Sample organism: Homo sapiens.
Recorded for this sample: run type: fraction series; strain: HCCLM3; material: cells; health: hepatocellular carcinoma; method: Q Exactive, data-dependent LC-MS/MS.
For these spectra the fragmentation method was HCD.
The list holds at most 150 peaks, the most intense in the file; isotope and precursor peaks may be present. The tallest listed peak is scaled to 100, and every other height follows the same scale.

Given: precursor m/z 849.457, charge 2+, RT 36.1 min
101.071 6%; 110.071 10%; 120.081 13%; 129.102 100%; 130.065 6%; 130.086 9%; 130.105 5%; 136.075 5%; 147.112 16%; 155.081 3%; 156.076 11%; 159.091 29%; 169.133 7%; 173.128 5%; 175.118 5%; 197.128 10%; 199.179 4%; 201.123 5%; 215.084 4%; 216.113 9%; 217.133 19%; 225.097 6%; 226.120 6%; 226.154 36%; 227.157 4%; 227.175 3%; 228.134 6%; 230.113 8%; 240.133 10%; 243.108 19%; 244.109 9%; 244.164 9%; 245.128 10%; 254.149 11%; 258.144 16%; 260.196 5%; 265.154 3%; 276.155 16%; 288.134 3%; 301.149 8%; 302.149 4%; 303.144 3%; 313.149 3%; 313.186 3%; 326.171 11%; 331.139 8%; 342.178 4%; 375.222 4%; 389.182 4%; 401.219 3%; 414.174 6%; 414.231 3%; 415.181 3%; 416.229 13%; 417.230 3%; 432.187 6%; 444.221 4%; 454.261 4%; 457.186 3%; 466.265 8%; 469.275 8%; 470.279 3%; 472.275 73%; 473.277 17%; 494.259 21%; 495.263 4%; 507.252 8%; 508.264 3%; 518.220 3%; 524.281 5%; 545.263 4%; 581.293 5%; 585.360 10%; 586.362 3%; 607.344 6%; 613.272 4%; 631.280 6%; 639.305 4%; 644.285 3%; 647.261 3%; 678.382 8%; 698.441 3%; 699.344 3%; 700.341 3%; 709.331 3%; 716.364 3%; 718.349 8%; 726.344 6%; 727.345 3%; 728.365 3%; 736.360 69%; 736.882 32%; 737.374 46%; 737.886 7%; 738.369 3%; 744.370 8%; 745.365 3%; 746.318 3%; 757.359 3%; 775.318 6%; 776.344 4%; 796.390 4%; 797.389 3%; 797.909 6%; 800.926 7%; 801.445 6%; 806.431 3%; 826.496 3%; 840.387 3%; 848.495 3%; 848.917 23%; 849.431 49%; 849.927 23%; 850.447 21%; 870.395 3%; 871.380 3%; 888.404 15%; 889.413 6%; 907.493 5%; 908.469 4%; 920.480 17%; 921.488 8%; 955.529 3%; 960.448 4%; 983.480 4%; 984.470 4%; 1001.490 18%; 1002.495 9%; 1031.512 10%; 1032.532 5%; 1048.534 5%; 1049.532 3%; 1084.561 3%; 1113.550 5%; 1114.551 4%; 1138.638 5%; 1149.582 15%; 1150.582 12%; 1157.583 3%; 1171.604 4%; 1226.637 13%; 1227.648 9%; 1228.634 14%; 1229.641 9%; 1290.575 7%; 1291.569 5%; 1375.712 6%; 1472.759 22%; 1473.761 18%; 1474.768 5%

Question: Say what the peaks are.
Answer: y(1) +K at 147.112 | y(2) +E at 276.155 | y(3) +V at 375.222 | y(4) +P at 472.275 | y(5) +L at 585.360 | y(6) +L at 698.441 | y(7) +Q at 826.496 | y(11) at 1228.634 | y(12) +F at 1375.712 | y(13) +P at 1472.759 | y(13)++ at 736.882 | y(14)++ +K at 800.926 | b(2) +PK at 226.154 | b(10) at 1113.550 | b(11) +L at 1226.637 | y(1)-H2O at 129.102 | y(1)-NH3 at 130.086 | y(2)-H2O at 258.144 | y(4)-H2O at 454.261 | y(13)-NH3++ at 728.365 | b(7)-NH3 at 726.344 | internal-PFG at 302.149 | internal-PVE at 326.171 | internal-PFGS at 389.182 | internal-PFGSE at 518.220 | internal-PFGSEE at 647.261 | imm(Q) at 101.071 | imm(F) at 120.081 | y(1)-H2O 13C at 130.105 | b(2) 13C at 227.157 | y(4) 13C at 473.277 | y(5) 13C at 586.362 | b(7)-NH3 13C at 727.345 | b(10) 13C at 1114.551 | b(11) 13C at 1227.648 | y(11) 13C at 1229.641 | y(13) 13C at 1473.761 | y(13) 13C2 at 1474.768

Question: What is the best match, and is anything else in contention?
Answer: PKPFGSEEQLLPVEK
Probability: 0.99

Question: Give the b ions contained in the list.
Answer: b2, b10 and b11.

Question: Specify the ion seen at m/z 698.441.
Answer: The peak at m/z 698.441 belongs to y(6), i.e. the last 6 residues (LLPVEK), charge 1+.

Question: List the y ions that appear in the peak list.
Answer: y1, y2, y3, y4, y5, y6, y7, y11, y12, y13 and y14.

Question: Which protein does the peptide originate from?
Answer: U5 small nuclear ribonucleoprotein 200 kDa helicase (SNRNP200, O75643), residues 452 to 466.